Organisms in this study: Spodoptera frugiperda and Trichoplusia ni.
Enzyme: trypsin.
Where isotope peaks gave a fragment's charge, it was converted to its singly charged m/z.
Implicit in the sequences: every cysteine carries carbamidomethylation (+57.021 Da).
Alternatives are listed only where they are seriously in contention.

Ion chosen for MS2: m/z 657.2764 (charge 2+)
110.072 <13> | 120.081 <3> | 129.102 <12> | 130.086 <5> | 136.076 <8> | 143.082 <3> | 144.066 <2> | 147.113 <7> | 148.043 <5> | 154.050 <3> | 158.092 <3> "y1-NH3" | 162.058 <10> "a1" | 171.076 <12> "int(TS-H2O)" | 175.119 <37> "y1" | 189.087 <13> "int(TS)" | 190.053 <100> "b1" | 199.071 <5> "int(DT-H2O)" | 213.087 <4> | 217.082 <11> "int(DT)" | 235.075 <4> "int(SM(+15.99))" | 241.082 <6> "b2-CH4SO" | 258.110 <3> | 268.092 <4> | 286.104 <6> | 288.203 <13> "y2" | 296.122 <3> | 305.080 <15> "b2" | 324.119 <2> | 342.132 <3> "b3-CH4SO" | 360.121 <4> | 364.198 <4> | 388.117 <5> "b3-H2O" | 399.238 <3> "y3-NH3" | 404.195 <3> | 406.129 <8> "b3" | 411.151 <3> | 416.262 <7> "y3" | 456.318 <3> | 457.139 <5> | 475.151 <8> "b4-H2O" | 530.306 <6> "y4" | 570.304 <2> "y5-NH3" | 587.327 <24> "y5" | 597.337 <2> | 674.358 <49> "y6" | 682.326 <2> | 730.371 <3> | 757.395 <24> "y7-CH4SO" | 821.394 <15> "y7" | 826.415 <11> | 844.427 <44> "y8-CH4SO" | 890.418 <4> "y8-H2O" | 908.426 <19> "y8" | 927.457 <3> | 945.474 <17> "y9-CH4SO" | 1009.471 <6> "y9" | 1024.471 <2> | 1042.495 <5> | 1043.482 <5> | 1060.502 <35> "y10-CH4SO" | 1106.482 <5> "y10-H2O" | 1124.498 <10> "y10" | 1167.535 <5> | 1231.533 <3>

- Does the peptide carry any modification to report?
  Reportable modification: yes; acetylation on the N-terminus, oxidation on M1 and oxidation on M5.

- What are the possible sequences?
  (+42.01)-M(+15.99)DTSM(+15.99)SGNQIR
Assignment confidence: secure
Alternative assignments: none found

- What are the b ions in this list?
  b1, b2 and b3.

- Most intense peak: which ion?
  The annotation at m/z 190.053 is b1, which stands for the first residue (M), charge 1+.